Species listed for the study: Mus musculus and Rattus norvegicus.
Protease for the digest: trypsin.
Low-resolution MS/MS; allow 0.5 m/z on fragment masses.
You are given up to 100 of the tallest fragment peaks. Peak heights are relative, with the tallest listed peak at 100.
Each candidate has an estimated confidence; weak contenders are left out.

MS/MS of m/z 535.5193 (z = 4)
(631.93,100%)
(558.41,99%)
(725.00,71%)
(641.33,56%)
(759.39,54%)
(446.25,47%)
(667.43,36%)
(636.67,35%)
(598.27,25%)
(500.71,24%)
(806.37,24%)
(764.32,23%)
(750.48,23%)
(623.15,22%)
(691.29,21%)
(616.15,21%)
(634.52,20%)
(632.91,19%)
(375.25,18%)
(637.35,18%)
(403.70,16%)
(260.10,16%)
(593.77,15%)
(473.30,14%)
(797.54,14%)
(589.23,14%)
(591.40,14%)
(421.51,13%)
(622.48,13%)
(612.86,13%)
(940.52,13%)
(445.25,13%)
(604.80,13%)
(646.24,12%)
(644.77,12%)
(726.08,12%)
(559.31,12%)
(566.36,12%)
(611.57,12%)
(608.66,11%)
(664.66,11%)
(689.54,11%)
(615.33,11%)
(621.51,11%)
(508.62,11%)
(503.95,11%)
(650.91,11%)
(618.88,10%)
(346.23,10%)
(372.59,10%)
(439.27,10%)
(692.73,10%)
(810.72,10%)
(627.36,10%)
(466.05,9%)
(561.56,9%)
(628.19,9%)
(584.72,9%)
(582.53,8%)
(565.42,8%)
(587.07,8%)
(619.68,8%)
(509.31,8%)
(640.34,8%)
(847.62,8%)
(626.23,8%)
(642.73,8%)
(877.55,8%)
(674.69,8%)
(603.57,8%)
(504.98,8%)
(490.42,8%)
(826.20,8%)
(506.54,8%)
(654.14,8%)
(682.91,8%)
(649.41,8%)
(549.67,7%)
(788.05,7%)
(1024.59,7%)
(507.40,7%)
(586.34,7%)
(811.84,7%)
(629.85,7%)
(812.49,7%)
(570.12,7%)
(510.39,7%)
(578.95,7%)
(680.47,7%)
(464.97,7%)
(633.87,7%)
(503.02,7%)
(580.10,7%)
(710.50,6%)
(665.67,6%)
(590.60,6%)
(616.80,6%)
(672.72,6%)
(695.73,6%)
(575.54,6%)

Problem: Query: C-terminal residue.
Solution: K, lysine.

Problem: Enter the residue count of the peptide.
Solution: The peptide is 19 residues long.

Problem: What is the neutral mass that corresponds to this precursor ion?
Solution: From (m/z − 1.00728) × 4 we get 2138.048 Da.

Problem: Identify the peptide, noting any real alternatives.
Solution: DKHPPELQVAFADC(+71.04)AADIK
Probability correct: 0.90
Close rivals: -

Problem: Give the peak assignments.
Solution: b11^2 631.93 | b10^2 558.41 | b13^2 725.00 | y4 446.25 | b12^2 667.43 | y11^2 598.27 | y7 806.37 | y6 691.29 | y3 375.25 | y2 260.10 | b8^2 473.30 | b17^2 940.52 | b15^2 847.62 | y9 1024.59

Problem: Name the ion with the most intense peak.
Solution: m/z 631.93 corresponds to b11^2, i.e. the first 11 residues (DKHPPELQVAF), charge 2+.

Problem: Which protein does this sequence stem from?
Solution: Small ribosomal subunit protein mS39 (Ptcd3, Q14C51, Mus musculus), residues 538 to 556.

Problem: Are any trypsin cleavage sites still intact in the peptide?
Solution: 1 found, after K2.

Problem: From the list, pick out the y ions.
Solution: y2, y3, y4, y6, y7, y9 and y11.